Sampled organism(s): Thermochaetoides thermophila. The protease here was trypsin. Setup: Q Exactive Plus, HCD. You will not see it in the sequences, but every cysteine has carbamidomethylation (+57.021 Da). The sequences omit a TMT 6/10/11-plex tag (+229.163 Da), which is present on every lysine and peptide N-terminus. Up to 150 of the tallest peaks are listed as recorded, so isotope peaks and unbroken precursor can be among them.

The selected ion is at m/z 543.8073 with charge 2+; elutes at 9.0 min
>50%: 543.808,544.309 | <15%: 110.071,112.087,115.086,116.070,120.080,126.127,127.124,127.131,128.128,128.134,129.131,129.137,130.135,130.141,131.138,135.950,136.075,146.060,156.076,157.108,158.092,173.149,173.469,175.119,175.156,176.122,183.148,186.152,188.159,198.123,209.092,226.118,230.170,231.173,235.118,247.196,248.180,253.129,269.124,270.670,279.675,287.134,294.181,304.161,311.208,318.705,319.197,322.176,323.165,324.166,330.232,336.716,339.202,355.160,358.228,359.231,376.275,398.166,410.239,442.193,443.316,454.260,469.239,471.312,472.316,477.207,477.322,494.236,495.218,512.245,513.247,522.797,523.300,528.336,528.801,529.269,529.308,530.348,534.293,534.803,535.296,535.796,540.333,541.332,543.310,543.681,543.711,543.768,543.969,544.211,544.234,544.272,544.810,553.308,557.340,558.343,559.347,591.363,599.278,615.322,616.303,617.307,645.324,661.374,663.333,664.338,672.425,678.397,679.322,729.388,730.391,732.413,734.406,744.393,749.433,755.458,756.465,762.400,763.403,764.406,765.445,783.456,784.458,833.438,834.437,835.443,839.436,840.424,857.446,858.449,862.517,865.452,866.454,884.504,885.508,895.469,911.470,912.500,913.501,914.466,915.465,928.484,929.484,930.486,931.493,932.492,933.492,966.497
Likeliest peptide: QLSPQER 0.98
Formula: C43[13C]4H80N13[15N]O15
Calculated monoisotopic mass: 1085.6032 Da
Precursor error: -2.9 ppm
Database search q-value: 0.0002
Protein match: 26S proteasome regulatory subunit rpn9-like protein (CTHT_0048730, G0SB34)
Residues: 189-195
Precursor neutral mass: 1085.600 Da
Order not shown by the fragments: P4-Q5
Interpreted peaks:
543.81 parent^2+
558.34 b3
175.12 y1
729.39 y6
128.13 tag reporter
230.17 tag ion
358.23 b1
129.13 tag reporter
128.13 tag reporter
127.12 tag reporter
129.14 tag reporter
912.50 b6
127.13 tag reporter
471.31 b2
783.46 b5
126.13 tag reporter
616.30 y5
131.14 tag reporter
512.25 y4-NH3
130.14 tag reporter
559.35 b3 isotope
535.30 parent-NH3^2+
226.12 int PQ
913.50 b6 isotope
330.23 a1
730.39 y6 isotope
529.27 y4
534.80 parent-H2O^2+
884.50 a6
540.33 b3-H2O
535.80 parent-NH3^2+ isotope
784.46 b5 isotope
158.09 y1-NH3
355.16 int PQE
287.13 y2-NH3
755.46 a5
112.09 R-NH3 immonium
530.35 a3
885.51 a6 isotope
617.31 y5 isotope
443.32 a2
472.32 b2 isotope
359.23 b1 isotope
513.25 y4-NH3 isotope
198.12 int PQ-CO
304.16 y2
599.28 y5-NH3
176.12 y1 isotope
130.14 tag reporter
756.47 a5 isotope
231.17 tag ion isotope
541.33 b3-H2O isotope
895.47 b6-NH3
765.45 b5-H2O
442.19 int SPQE
157.11 y1-H2O